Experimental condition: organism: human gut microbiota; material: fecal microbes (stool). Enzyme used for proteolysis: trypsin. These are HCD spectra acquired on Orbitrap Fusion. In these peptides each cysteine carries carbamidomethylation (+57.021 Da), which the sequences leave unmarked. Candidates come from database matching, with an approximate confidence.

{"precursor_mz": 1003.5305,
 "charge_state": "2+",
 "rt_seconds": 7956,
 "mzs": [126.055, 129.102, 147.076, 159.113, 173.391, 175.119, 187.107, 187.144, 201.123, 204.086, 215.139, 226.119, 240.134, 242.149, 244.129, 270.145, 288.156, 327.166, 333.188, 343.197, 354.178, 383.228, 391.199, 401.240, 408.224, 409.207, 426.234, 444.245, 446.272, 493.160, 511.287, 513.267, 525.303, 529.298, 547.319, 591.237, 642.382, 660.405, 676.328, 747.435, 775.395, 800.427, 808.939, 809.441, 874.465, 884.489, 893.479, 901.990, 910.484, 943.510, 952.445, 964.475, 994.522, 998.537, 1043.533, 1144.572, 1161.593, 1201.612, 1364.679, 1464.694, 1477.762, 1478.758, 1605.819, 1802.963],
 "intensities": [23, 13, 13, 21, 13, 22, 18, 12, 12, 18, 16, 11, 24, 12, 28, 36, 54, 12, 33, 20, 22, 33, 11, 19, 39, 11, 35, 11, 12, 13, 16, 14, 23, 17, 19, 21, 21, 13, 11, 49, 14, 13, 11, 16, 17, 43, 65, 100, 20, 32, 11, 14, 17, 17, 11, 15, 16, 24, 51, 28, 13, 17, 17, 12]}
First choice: SVTLQIYN(+203.08)HSLTLSAR
Posterior probability: 85%
Close rivals: nothing close
PTMs: an N-acetylhexosamine on N8 | Chemical formula: C87H144N24O30 | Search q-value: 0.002 | Neutral mass: 2005.046 Da | Residues the ladder does not order: S1-V2, S14-A15
Peak identities:
288.16,b3
1364.68,y10
747.44,y7
884.49,y8
270.15,b3-H2O
333.19,y3
383.23,b4-H2O
1201.61,y9
175.12,y1
159.11,a2
642.38,b6
343.20,int(TLQ)
910.48,y14++
401.24,b4
547.32,y5
187.11,b2
529.30,b5
994.52,p-H2O++
1478.76,y11 M+1
1605.82,y12
511.29,b5-H2O
215.14,int(TL)
1477.76,y11
660.41,y6
242.15,int(LQ)
201.12,int(VT)
187.14,int(TL-CO)
446.27,y4